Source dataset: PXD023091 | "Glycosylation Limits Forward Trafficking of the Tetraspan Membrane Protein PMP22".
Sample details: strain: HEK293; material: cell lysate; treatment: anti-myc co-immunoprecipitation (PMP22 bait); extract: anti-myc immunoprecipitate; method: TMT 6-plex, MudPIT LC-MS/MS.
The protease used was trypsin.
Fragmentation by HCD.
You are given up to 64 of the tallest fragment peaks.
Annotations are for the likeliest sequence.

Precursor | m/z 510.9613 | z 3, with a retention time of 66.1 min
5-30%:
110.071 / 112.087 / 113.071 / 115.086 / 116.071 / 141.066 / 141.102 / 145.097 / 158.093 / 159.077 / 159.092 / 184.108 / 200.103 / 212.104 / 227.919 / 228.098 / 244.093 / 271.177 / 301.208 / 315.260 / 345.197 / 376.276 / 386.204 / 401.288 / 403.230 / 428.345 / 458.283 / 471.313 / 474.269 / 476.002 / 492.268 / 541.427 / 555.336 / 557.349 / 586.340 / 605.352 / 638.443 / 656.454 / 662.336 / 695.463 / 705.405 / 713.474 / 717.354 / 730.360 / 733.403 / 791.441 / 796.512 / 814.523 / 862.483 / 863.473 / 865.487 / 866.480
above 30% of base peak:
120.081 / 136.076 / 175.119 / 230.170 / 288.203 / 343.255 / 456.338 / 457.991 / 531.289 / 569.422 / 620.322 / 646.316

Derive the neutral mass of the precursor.
Taking the proton mass 1.00728 off the m/z and then multiplying by 3 gives 1529.862 Da.

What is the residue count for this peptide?
Its length is 13 residues.

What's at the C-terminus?
Arginine (R)

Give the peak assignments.
175.12: y1, 288.20: y2, 403.23: y3, 474.27: y4, 531.29: y5, 646.32: y6, 717.35: y7, 343.26: b1, 456.34: b2, 569.42: b3, 656.45: b4, 713.47: b5, 814.52: b6, 158.09: y1-NH3, 271.18: y2-NH3, 386.20: y3-NH3, 638.44: b4-H2O, 695.46: b5-H2O, 796.51: b6-H2O, 315.26: a1, 428.35: a2, 541.43: a3, 141.07: GT-H2O internal, 159.08: GT internal, 244.09: ADG internal, 112.09: imm. R-NH3, 230.17: whole tag

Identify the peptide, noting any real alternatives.
[TMT6plex]-LLLSGTADGADLR
ID confidence: 99%
Other possibilities: none close

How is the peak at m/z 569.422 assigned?
Ion: b3. m/z: 569.422. Corresponds to the first 3 residues (LLL), charge 1+.

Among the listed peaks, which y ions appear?
y1, y2, y3, y4, y5, y6 and y7.

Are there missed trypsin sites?
No site was missed.